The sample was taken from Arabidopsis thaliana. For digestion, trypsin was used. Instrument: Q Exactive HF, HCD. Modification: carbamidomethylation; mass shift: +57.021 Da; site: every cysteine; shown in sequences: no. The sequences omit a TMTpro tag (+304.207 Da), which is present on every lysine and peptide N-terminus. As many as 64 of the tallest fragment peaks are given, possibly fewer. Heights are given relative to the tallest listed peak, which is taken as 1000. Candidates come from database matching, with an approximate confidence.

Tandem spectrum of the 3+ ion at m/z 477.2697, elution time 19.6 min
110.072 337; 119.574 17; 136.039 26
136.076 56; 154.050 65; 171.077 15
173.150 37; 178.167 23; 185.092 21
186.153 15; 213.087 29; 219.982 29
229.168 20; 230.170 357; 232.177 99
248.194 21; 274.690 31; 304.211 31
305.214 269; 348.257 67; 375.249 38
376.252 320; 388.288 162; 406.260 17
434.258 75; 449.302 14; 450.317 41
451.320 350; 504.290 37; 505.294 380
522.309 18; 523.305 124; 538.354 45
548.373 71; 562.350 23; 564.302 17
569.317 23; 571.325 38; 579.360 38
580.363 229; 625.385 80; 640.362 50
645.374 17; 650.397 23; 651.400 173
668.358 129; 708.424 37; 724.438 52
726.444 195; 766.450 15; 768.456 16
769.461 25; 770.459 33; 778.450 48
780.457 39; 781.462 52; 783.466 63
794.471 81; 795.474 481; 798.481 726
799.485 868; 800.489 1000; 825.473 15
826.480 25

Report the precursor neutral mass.
1428.787 Da, i.e. (m/z − 1.00728) × 3.

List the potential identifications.
EAYHSSK, probability 99%

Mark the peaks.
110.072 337 imm H; 119.574 17 unknown; 136.039 26 unknown
136.076 56 imm Y; 154.050 65 unknown; 171.077 15 unknown
173.150 37 unknown; 178.167 23 unknown; 185.092 21 unknown
186.153 15 unknown; 213.087 29 unknown; 219.982 29 unknown
229.168 20 unknown; 230.170 357 unknown; 232.177 99 unknown
248.194 21 unknown; 274.690 31 unknown; 304.211 31 unknown
305.214 269 intact tag; 348.257 67 unknown; 375.249 38 unknown
376.252 320 unknown; 388.288 162 unknown; 406.260 17 a1
434.258 75 b1; 449.302 14 unknown; 450.317 41 unknown
451.320 350 y1; 504.290 37 unknown; 505.294 380 b2
522.309 18 unknown; 523.305 124 unknown; 538.354 45 y2
548.373 71 unknown; 562.350 23 unknown; 564.302 17 unknown
569.317 23 unknown; 571.325 38 unknown; 579.360 38 unknown
580.363 229 unknown; 625.385 80 y3; 640.362 50 a3
645.374 17 unknown; 650.397 23 unknown; 651.400 173 unknown
668.358 129 b3; 708.424 37 unknown; 724.438 52 unknown
726.444 195 unknown; 766.450 15 unknown; 768.456 16 unknown
769.461 25 unknown; 770.459 33 unknown; 778.450 48 unknown
780.457 39 unknown; 781.462 52 unknown; 783.466 63 unknown
794.471 81 unknown; 795.474 481 unknown; 798.481 726 unknown
799.485 868 unknown; 800.489 1000 unknown; 825.473 15 unknown
826.480 25 unknown